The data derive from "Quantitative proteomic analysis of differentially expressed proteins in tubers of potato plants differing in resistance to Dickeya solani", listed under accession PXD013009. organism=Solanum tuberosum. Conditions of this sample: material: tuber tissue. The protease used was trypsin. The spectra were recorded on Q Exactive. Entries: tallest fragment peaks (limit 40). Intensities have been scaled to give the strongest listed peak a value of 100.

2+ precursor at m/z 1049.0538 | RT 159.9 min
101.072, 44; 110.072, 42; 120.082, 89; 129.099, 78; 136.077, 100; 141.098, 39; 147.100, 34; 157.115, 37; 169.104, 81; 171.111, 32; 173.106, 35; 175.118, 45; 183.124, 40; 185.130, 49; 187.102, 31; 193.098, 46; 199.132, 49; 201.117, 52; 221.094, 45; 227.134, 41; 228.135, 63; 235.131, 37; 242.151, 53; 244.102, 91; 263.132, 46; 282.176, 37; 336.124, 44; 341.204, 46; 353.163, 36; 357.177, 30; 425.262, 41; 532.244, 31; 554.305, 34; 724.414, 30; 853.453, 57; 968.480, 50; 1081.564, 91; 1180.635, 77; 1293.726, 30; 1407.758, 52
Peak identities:
imm(Y)	136.077
y9	1081.564
y10	1180.635
y7	853.453
y12	1407.758
y8	968.480
a2	193.098
y1	175.118
b2	221.094
imm(Q)	101.072
b3	336.124
imm(H)	110.072
y3	425.262
y4	554.305
int DQL	357.177
y11	1293.726
y6	724.414
Putative peptide: GYDQLLNLVLDEAVEHLR [99%]
Chemical formula: C93H149N25O30
Error: +1.3 ppm
Cleavages seen: 12 of 17